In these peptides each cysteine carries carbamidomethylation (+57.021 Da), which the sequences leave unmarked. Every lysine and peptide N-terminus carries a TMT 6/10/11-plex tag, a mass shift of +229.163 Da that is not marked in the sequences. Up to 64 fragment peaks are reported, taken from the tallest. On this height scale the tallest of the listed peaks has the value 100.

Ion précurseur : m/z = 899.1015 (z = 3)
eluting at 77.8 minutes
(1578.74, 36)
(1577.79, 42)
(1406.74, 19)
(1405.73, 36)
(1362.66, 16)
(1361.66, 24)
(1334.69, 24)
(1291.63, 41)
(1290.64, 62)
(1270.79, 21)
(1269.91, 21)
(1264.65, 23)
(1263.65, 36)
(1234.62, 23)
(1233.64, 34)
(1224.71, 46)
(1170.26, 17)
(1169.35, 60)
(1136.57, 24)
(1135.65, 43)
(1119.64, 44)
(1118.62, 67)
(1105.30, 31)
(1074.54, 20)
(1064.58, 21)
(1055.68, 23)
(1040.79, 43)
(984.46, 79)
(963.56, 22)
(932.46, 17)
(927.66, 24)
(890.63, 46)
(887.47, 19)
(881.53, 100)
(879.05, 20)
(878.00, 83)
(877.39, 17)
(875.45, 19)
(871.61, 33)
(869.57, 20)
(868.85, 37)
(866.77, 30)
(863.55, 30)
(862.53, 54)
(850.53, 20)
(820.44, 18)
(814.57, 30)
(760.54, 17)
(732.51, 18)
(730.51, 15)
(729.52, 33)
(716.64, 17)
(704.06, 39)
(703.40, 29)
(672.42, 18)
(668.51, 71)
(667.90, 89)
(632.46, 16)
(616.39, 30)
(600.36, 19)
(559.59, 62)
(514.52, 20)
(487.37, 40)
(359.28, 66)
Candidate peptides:
* ESETSVTTAQAAGDPEYLEQPSR, probability 99%
Modified residues: only the fixed ones | Chemical formula: C110[13C]4H180N29[15N]O45 | Monoisotopic mass: 2694.2823 Da | Precursor error: +0.1 ppm | Bonds covered: 12 of 22 | Protein: Ubiquitin carboxyl-terminal hydrolase 25 (USP25, Q9UHP3) | Residues: 724-746 | Observed mass: 2694.283 Da
Ions assigned:
- y4, 487.37
- y5, 616.39
- y6, 729.52
- y9, 1118.62
- y10, 1233.64
- y11, 1290.64
- y12, 1361.66
- b6, 862.53
- b7, 963.56
- b8, 1064.58
- b9, 1135.65
- b10, 1263.65
- b10++, 632.46
- b11, 1334.69
- b11++, 667.90
- b12, 1405.73
- b12++, 703.40
- b14, 1577.79
- b18++, 1040.79
- b19++, 1105.30
- y7-NH3, 875.45
- y12-H2O++, 672.42
- y3 or b1, 359.28
- y22++ or b20++, 1169.35
- y6 iso1, 730.51
- b6 iso1, 863.55
- y9 iso1, 1119.64
- b9 iso1, 1136.57
- y10 iso1, 1234.62
- b10 iso1, 1264.65
- y11 iso1, 1291.63
- y12 iso1, 1362.66
- b12 iso1, 1406.74
- b14 iso1, 1578.74

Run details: Organism: Homo sapiens. The proteins were cleaved with trypsin. Acquisition: CID on Orbitrap Fusion Lumos. Fragment masses are of low resolution, good to about 0.5 m/z.